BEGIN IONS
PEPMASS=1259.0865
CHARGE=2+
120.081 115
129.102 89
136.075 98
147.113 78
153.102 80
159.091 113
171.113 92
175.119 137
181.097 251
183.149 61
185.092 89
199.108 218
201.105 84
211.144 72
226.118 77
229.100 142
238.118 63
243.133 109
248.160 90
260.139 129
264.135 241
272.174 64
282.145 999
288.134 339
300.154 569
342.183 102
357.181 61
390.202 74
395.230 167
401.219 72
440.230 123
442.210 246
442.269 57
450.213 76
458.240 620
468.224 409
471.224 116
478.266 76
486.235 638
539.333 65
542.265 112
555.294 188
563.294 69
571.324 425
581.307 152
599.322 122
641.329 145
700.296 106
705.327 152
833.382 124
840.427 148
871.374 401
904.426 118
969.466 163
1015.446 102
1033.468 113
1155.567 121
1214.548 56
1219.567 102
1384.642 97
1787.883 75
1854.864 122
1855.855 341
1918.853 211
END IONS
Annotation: b3-H2O 282.145, b4 486.235, a4 458.240, b3 300.154, a5 571.324, b4-H2O 468.224, internal TW 288.134, b2-H2O 181.097, b2 199.108, y16 1918.853, y3 395.230, y8-CH4SO 969.466, b5-H2O 581.307, y5 705.327, y7-CH4SO 840.427, y5-CH4SO 641.329, internal PM 229.100, internal TW-CO 260.139, y6 833.382, y16-CH4SO 1854.864, b5 599.322, y10-CH4SO 1155.567, y7 904.426, internal PMLE 471.224, imm(F) 120.081, y8 1033.468, imm(W) 159.091, y4 542.265, internal LE 243.133, internal PMLEND 700.296, y10 1219.567, y8-H2O 1015.446, internal LPM 342.183, imm(Y) 136.075, y12-CH4SO 1384.642, a2 171.113, y2 248.160, y1-H2O 129.102, internal PM-CO 201.105, y1 147.113, y4-CH4SO 478.266, internal LP 211.144, internal TWL 401.219, internal LP-CO 183.149
Assignment: PTTWLPMLENDSVEAQYM[Oxidation]FTK
How sure: confident, 99%
Elemental formula: C113H169N25O36S2 | Precursor mass error: -0.8 ppm | Matched intensity: 77% | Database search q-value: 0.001

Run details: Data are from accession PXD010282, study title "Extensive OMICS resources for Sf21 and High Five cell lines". Organisms in this study: Spodoptera frugiperda and Trichoplusia ni. The sample: strain: Sf21; material: cells; extract: tryptic peptides, high pH reversed-phase prefractionated; method: MaxQuant Andromeda peak list, HCD FTMS. Peptides were produced with trypsin as the protease. Fragments with a clear isotope pattern were recalculated as singly charged ions.